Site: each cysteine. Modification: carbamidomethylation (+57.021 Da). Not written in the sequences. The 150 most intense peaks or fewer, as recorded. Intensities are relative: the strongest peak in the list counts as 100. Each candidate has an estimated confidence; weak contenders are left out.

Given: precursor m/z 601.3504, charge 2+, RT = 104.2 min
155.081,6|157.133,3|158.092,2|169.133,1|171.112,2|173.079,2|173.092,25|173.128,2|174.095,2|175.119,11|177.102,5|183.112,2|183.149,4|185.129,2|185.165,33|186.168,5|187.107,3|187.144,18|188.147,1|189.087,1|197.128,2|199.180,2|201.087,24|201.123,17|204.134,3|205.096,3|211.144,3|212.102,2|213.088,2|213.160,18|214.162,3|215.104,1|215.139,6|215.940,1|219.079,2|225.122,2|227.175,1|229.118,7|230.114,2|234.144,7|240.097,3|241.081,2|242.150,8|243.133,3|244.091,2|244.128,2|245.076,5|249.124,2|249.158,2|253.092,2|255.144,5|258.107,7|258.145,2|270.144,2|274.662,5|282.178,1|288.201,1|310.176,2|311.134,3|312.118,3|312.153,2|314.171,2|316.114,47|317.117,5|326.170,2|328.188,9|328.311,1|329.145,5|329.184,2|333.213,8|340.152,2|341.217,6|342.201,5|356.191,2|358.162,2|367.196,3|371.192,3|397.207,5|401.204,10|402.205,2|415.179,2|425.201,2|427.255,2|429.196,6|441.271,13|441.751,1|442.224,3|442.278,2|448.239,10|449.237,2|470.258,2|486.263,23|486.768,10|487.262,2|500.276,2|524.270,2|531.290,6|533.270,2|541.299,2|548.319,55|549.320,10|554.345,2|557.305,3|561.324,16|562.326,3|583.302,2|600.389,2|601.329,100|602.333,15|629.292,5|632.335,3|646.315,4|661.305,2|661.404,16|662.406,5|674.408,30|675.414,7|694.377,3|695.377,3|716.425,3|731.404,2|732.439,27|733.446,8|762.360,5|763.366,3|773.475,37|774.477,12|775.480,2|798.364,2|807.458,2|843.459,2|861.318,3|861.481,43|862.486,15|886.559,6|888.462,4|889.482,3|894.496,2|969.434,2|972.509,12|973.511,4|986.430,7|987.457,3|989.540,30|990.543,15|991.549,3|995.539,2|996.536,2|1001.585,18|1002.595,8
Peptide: VLQEALPYIR 0.99
Modified residues: none; Elemental formula: C56H92N14O15; Calculated monoisotopic mass: 1200.6867 Da; Mass error: -0.3 ppm; Bonds covered: 7 of 9; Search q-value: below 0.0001; Source protein: Acetylglutamate kinase (argB, O67848); Position in protein: 10-19; Neutral mass: 1200.686 Da; Order not shown by the fragments: V1-L2, P7-Y8
Peaks accounted for:
y1-NH3 158.09
y1 175.12
a2 185.17
a2+i 186.17
b2 213.16
b2+i 214.16
internal ALP 282.18
y2 288.20
internal QEA-H2O 311.13
internal EAL 314.17
internal QEA 329.15
b3 341.22
internal LQE 371.19
b4 470.26
b5-NH3 524.27
y4-NH3 531.29
b5 541.30
y4 548.32
y4+i 549.32
y5 661.40
y5+i 662.41
y6 732.44
y6+i 733.45
y7 861.48
y7+i 862.49
y8-NH3 972.51
y8-NH3+i 973.51
y8 989.54
y8+i 990.54
y8+2i 991.55
Looks chimeric with: AEDIVILDVSK, 2+, precursor 601.34. Ions: b2 201.09, y2 234.14, b3 316.11, y3 333.21, b4 429.20, y4 448.24, y5 561.32, y6 674.41, y7 773.48, y8 886.56, y9 1001.59

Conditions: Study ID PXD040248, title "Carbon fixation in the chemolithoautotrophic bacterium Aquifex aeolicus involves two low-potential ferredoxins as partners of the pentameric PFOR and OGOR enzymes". Biological source: Aquifex aeolicus. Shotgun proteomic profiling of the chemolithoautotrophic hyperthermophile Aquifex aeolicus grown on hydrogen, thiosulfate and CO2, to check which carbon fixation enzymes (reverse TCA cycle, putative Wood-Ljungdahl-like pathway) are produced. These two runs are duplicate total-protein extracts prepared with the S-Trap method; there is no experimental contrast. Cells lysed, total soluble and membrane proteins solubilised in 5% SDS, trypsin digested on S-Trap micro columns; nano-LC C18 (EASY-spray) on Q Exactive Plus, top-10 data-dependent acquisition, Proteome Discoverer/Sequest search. Conditions of this sample: strain: VF5; material: cells; medium: SME mineral medium with thiosulfate under H2/CO2; time: late exponential phase; extract: total protein extract (5% SDS), S-Trap digestion. Peptides were generated by digestion with trypsin. Acquired with HCD fragmentation.